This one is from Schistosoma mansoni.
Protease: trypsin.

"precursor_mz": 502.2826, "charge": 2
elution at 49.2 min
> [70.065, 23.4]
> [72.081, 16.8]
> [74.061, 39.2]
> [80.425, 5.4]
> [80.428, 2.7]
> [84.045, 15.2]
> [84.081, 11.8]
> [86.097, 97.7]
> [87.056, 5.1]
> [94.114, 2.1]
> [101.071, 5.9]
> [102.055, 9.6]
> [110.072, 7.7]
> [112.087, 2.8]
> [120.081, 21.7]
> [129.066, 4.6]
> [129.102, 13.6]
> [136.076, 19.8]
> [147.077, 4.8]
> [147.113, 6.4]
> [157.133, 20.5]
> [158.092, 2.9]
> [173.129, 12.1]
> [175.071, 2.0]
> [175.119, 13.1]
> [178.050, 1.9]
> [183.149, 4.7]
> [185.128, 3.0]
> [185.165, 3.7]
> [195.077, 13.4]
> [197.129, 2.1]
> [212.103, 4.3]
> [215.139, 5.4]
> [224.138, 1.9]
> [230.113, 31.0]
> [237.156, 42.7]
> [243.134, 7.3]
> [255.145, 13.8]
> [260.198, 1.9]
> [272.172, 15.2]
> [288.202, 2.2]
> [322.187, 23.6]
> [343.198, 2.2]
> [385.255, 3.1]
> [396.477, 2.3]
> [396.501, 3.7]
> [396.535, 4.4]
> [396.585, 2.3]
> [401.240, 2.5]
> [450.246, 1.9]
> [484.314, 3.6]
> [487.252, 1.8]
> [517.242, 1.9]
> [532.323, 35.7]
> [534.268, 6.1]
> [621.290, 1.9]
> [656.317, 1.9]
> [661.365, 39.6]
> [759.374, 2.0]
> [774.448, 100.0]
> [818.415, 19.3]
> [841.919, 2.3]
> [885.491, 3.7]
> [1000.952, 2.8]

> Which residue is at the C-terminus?
R, that is, arginine.

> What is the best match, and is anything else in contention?
TQLEFLPR [firm]

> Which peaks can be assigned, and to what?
{"70.065": "imm. P", "74.061": "a1", "84.045": "imm. E-18", "86.097": "imm. L/I", "101.071": "imm. Q", "102.055": "imm. E", "112.087": "imm. R-17", "120.081": "imm. F", "158.092": "y1-17", "175.119": "y1", "212.103": "b2-18", "215.139": "LE-28 internal", "230.113": "b2", "243.134": "LE internal", "255.145": "y2-17", "272.172": "y2", "343.198": "b3", "385.255": "y3", "487.252": "EFLP internal", "532.323": "y4", "661.365": "y5", "774.448": "y6", "885.491": "y7-17"}

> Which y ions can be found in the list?
y1, y2, y3, y4, y5 and y6.

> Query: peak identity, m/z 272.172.
The peak at m/z 272.172 is the ion y2, which here means the last 2 residues (PR), charge 1+.

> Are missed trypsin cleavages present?
Zero missed sites.

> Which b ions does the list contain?
b2 and b3.